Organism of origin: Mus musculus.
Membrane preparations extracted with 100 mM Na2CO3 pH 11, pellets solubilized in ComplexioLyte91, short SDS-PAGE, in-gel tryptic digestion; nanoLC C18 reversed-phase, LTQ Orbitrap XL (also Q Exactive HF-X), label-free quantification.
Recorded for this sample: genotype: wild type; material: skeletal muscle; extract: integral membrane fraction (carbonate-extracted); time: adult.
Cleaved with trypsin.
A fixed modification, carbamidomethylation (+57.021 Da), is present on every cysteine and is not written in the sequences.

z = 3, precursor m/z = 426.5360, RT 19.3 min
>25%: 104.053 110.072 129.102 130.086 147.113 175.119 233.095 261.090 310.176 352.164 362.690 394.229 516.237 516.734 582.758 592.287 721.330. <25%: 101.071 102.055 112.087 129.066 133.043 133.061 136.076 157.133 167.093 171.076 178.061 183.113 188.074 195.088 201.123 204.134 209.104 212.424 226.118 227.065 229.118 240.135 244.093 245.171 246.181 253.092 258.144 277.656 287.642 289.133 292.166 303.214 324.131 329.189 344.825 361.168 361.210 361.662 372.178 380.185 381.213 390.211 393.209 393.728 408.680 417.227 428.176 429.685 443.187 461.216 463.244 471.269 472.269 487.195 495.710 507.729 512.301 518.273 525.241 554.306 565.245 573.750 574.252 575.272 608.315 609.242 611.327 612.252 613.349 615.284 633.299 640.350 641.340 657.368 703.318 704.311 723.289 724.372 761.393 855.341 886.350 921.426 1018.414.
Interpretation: LDQCKDHAYK (0.99)
Mods: only the fixed ones; Chemical formula: C54H84N16O18S; Monoisotopic mass: 1276.5870 Da; Backbone bonds with an ion: 9 of 9; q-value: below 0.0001; Source protein: Nebulin (Neb, A0A571BF58); Location: 480-489; Taxon: Mus musculus
Ion assignments: 101.071 imm. Q; 110.072 imm. H; 129.102 y1-H2O; 130.086 y1-NH3; 133.043 imm. C(cam); 136.076 imm. Y; 147.113 y1; 201.123 a2; 229.118 b2; 292.166 y2-H2O; 310.176 y2; 324.131 internal DHA; 381.213 y3; 461.216 y7^2+; 487.195 internal DHAY; 516.237 y8-H2O^2+; 516.734 y8-NH3^2+; 518.273 y4; 525.241 y8^2+; 573.750 y9-H2O^2+; 574.252 y9-H2O^2+ isotope; 582.758 y9^2+; 615.284 y5-H2O; 633.299 y5; 761.393 y6; 921.426 y7